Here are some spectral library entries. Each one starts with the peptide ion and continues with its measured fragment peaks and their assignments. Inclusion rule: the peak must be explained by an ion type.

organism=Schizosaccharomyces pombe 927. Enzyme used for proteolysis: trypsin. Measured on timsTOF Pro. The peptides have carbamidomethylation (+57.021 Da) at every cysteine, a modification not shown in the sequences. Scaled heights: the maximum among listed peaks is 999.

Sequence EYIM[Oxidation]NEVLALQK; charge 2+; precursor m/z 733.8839
1174.646 ... 67 y10
1110.650 ... 368 y10-CH4SO
1061.566 ... 629 y9
1044.542 ... 177 y9-NH3
997.568 ... 163 y9-CH4SO
990.452 ... 70 b8-H2O
914.530 ... 999 y8
897.500 ... 158 y8-NH3
895.393 ... 104 b7
878.360 ... 109 b7-NH3
877.378 ... 55 b7-H2O
800.488 ... 530 y7
796.313 ... 78 b6
782.474 ... 110 y7-H2O
778.303 ... 357 b6-H2O
671.445 ... 730 y6
649.258 ... 176 b5-H2O
603.279 ... 158 b5-CH4SO
587.825 ... 100 y10^2
579.317 ... 55 y10-NH3^2
572.376 ... 617 y5
553.229 ... 115 b4
535.222 ... 291 b4-H2O
531.285 ... 132 y9^2
504.208 ... 100 internal IM[Oxidation]NE
490.200 ... 188 internal M[Oxidation]NEV
459.292 ... 718 y4
456.244 ... 124 internal NEVL
426.271 ... 56 internal LALQ
424.190 ... 181 internal YIM[Oxidation]
406.199 ... 85 b3
388.255 ... 290 y3
388.188 ... 289 b3-H2O
378.204 ... 48 a3
375.171 ... 79 internal IM[Oxidation]N
343.158 ... 146 internal NEV
298.214 ... 48 internal LAL
293.111 ... 300 b2
275.172 ... 97 y2
275.103 ... 75 b2-H2O
265.116 ... 418 a2
Reliability: confident, 99%